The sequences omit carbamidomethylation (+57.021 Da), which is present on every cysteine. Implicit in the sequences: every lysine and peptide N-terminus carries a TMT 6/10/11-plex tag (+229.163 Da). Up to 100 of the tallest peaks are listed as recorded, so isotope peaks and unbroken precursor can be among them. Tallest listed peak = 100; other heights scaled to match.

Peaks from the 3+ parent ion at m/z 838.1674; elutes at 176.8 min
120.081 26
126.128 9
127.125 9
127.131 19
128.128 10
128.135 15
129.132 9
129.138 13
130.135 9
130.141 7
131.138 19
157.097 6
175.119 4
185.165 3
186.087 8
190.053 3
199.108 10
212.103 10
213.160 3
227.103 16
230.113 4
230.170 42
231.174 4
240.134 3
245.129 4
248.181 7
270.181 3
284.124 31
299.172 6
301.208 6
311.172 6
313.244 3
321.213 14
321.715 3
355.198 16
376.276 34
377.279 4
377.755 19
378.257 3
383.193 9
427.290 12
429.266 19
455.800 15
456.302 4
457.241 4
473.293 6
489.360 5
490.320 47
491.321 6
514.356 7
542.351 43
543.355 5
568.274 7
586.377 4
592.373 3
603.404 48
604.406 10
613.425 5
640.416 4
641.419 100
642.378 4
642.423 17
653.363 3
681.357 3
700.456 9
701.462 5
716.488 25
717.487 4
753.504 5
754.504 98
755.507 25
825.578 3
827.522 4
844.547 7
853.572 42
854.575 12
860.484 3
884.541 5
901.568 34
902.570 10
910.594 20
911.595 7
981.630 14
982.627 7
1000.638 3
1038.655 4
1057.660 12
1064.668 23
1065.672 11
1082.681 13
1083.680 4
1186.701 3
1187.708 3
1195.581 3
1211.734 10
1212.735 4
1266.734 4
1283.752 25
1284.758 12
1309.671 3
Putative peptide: AQLVLVGATFPEGVGQLLNK
Posterior probability: 99%
Not ruled out: none close
Formula: C110[13C]8H196N26[15N]2O31
Mass error: -1.1 ppm
Bonds covered: 19 of 19
Source protein: Probable ATP-dependent RNA helicase DDX28 (DDX28, Q9NUL7)
Organism: Homo sapiens
Observed mass: 2511.480 Da
Order taken from the database: none
Fragment ions: F immonium 120.081 | reporter 126.128 | reporter 127.125 | reporter 127.131 | reporter 128.128 | reporter 128.135 | reporter 129.132 | reporter 129.138 | reporter 130.135 | reporter 130.141 | reporter 131.138 | VG internal 157.097 | LV-CO internal 185.165 | GQ internal 186.087 | PE-CO internal 199.108 | GAT-H2O internal 212.103 | LV internal 213.160 | PE internal 227.103 | GAT internal 230.113 | cleaved tag 230.170 | cleaved tag isotope 231.174 | FP internal 245.129 | LVG internal 270.181 | PEG internal 284.124 | GQL internal 299.172 | b1 301.208 | y1 376.276 | y1 isotope 377.279 | PEGV internal 383.193 | b2 429.266 | y2-NH3 473.293 | y2 490.320 | y2 isotope 491.321 | a3 514.356 | b3 542.351 | b3 isotope 543.355 | PEGVGQ internal 568.274 | y3-NH3 586.377 | y3 603.404 | y3 isotope 604.406 | a4 613.425 | b4 641.419 | y10 2+ 642.378 | b4 isotope 642.423 | y4 716.488 | y4 isotope 717.487 | b5 754.504 | b5 isotope 755.507 | a6 825.578 | y5-NH3 827.522 | y5 844.547 | b6 853.572 | b6 isotope 854.575 | y6-NH3 884.541 | y6 901.568 | y6 isotope 902.570 | b7 910.594 | b7 isotope 911.595 | b8 981.630 | b8 isotope 982.627 | y7 1000.638 | y8 1057.660 | b9-H2O 1064.668 | b9-H2O isotope 1065.672 | b9 1082.681 | b9 isotope 1083.680 | y9 1186.701 | y9 isotope 1187.708 | b10-H2O 1211.734 | b10-H2O isotope 1212.735 | y10-NH3 1266.734 | y10 1283.752 | y10 isotope 1284.758

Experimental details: Sample from Homo sapiens. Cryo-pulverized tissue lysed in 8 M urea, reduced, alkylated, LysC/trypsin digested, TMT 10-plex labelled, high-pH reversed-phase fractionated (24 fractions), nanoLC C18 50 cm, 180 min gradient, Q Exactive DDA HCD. The protease here was trypsin. Fragment spectra were generated by HCD and measured on Q Exactive.